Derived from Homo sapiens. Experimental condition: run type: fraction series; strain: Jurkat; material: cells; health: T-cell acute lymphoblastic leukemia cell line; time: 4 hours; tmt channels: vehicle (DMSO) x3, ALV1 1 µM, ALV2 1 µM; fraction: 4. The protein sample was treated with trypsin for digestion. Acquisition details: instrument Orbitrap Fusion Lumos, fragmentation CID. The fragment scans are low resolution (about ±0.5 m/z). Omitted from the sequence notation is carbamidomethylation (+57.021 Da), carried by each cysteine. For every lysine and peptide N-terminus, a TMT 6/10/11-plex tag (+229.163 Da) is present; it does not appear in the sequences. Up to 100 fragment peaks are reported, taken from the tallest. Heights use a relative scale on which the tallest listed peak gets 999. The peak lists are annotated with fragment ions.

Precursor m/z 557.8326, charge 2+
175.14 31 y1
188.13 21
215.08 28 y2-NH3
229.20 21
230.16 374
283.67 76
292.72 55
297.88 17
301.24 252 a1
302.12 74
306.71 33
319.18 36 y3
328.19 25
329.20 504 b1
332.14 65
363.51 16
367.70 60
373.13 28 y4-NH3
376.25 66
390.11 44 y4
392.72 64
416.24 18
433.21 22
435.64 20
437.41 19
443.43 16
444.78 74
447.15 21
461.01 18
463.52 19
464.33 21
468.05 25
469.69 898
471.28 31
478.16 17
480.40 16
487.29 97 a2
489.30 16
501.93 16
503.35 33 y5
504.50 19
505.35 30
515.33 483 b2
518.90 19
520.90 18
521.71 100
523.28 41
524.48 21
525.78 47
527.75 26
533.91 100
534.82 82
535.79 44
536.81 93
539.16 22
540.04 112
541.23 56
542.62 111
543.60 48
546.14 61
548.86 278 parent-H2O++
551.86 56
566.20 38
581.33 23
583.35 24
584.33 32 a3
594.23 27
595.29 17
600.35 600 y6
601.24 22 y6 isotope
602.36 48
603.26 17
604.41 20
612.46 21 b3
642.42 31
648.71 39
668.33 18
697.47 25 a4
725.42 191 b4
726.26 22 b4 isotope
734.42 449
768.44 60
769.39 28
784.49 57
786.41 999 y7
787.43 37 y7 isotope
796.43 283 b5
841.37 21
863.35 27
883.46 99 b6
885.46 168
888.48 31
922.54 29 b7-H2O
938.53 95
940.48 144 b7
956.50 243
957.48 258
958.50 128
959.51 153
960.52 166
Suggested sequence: VWPLASGR (99%)
PTMs: only the fixed ones; Intensity explained: 44%; Backbone bonds with an ion: 7 of 7; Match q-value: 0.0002; From protein: F-box/WD repeat-containing protein 4 (FBXW4, P57775); Location: 226-233; Neutral mass: 1113.651 Da; Residues whose order the peaks leave open: none